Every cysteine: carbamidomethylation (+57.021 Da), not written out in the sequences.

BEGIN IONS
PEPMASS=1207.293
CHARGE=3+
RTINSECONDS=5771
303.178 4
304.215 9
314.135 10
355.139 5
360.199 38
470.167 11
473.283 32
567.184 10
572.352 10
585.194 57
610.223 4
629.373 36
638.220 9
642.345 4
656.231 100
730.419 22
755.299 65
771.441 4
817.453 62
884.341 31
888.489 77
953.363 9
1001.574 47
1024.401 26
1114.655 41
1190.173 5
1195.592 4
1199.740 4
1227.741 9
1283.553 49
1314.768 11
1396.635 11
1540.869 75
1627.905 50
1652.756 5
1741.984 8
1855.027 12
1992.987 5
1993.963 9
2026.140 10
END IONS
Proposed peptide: (pyro)-QGWDDAVESAQLLAQGLNISPESILLASTGVIGQR, 99%
PTMs: cyclisation to pyroglutamate on the N-terminus
Elemental formula: C158H255N43O54
Calculated mass: 3618.8530 Da
Cleavages seen: 24 of 34
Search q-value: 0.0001
Protein's organism: Synechocystis sp.
Order not fixed by the main ion series: Q1-W3, S9-L12, A14-G16, N18-I19, P21-E22, Q34-R35
Assigned peaks:
mz,ion
656.231,b6
888.489,y9
1540.869,y15
755.299,b7
817.453,y8
585.194,b5
1627.905,y16
1283.553,b12
1001.574,y10
1114.655,y11
360.199,y3
629.373,y6
473.283,y4
884.341,b8
1024.401,b10-H2O
730.419,y7
1855.027,y18
1314.768,y13
1396.635,b13
470.167,b4
314.135,int SPE
572.352,y5
567.184,b5-H2O
953.363,b9-H2O
638.220,b6-H2O
1227.741,y12
355.139,b3
1652.756,b16
303.178,y2

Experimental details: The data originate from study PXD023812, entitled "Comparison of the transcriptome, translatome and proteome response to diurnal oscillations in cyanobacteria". Sample origin: Synechocystis sp. PCC 6803 substr. GT-I. Recorded for this sample: strain: PCC 6803 substrain GT-I; material: cells; medium: BG-11; setting: turbidostat photobioreactor, artificial day-night light regime, 7% CO2. Protease for the digest: trypsin. Fragment spectra were generated by HCD and measured on Q Exactive HF.